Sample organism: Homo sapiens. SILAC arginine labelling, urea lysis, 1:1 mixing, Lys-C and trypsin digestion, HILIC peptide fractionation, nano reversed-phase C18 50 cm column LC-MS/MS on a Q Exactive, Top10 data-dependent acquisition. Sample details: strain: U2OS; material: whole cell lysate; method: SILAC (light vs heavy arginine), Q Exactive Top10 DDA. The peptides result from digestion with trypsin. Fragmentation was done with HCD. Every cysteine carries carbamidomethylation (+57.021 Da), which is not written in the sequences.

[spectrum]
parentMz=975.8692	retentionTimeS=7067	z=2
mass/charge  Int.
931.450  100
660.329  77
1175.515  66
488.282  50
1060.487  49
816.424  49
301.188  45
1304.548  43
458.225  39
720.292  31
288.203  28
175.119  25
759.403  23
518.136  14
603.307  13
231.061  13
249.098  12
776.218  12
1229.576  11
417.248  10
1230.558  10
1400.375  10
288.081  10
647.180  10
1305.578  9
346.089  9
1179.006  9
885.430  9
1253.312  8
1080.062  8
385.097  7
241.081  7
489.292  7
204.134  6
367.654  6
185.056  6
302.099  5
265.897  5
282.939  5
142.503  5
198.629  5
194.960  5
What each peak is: y1 at 175.119 | b2 at 231.061 | int(DDG) at 288.081 | y2 at 288.203 | int(GDE) at 302.099 | b3 at 346.089 | b4-H2O at 385.097 | y3 at 417.248 | y4 at 488.282 | b5 at 518.136 | y5 at 603.307 | b6 at 647.180 | y6 at 660.329 | y7 at 759.403 | b7 at 776.218 | y8 at 816.424 | y9 at 931.450 | y10 at 1060.487 | y11 at 1175.515 | y12 at 1304.548
Peptide: DDDGDEEDEN[+0.9840]GVGDAELR (confident)
Mods: deamidation on N10 | Chemical formula: C74H111N21O41 | Monoisotopic mass: 1949.7246 Da | Precursor error: -0.4 ppm | Share of listed intensity explained: 70% | Cleavages seen: 15 of 17 | Species: Homo sapiens | Observed mass: 1949.724 Da | Residues the ladder does not order: G4-D5